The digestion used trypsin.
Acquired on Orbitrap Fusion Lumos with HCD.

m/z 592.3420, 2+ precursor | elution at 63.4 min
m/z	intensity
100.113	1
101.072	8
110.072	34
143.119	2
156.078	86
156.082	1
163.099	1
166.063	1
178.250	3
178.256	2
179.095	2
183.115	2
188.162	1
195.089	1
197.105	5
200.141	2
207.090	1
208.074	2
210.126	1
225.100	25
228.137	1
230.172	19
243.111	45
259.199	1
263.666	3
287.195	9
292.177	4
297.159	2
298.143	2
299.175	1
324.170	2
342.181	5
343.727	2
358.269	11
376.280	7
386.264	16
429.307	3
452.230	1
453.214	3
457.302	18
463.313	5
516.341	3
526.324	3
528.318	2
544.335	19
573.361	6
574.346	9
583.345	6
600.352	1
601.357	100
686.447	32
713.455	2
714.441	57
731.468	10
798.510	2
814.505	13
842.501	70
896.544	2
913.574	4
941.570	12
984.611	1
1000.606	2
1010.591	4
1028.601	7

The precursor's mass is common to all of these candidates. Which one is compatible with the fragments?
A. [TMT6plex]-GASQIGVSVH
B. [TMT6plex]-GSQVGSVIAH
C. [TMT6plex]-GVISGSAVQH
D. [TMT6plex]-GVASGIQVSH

[TMT6plex]-GVASGIQVSH, listed as D.

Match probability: 99%
Assigned peaks:
b5: 601.357
y1: 156.078
b7: 842.501
b6: 714.441
y2: 243.111
immonium H: 110.072
a6: 686.447
y2-H2O: 225.100
b4: 544.335
whole tag: 230.172
b3: 457.302
b2: 386.264
a7: 814.505
b8: 941.570
a2: 358.269
b1: 287.195
immonium Q: 101.072
b9: 1028.601
b5-H2O: 583.345
a5: 573.361
y3: 342.181
a8: 913.574
b9-H2O: 1010.591
a3: 429.307
a4: 516.341
y4-NH3: 453.214
b4-H2O: 526.324
int QV-CO: 200.141
a9: 1000.606
y3-H2O: 324.170
a1: 259.199
y4-H2O: 452.230
int GIQ: 299.175
int QV: 228.137